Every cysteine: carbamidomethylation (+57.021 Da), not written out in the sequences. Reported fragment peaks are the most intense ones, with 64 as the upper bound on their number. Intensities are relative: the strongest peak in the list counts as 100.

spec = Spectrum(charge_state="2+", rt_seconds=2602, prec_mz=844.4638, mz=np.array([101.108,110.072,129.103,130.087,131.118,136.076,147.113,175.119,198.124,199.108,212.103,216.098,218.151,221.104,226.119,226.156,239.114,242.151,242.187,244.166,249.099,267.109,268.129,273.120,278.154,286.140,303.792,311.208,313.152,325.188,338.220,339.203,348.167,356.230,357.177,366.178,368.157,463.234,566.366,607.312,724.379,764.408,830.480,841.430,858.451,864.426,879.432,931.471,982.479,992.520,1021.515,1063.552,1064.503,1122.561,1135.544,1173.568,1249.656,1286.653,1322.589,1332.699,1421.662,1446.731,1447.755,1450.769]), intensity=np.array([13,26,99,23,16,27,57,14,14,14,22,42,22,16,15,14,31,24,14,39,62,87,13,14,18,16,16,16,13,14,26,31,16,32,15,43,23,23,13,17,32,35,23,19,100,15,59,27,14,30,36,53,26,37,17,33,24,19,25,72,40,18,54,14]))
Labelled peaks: [(147.113, "y1 +K"), (218.151, "y2 +A"), (463.234, "y4 +NM"), (858.451, "y8"), (1021.515, "y9 +Y"), (1122.561, "y10 +T"), (1332.699, "y12 +PL"), (1446.731, "y13 +N"), (242.187, "b2 +KL"), (356.230, "b3 +N"), (566.366, "b5 +PL"), (830.480, "b7 +TY"), (129.103, "y1-H2O"), (130.087, "y1-NH3"), (841.430, "y8-NH3"), (338.220, "b3-H2O"), (339.203, "b3-NH3"), (101.108, "a1"), (325.188, "int LNP"), (136.076, "imm Y")]
Sequence: KLNPLTYPQGLNMAK
Assignment confidence: 0.99
Modifications: none
Formula: C76H126N20O21S
Calculated mass: 1686.9127 Da
Precursor mass error: +0.2 ppm
Intensity explained: 37%
Cleavages seen: 8 of 14
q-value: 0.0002
Order not shown by the fragments: K1-L2, P4-L5, P8-L11, N12-M13

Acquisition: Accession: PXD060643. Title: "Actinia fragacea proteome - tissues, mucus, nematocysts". Organism of origin: Actinia fragacea. Proteins were proteolysed with trypsin. Spectra from Q Exactive HF, fragmentation method HCD.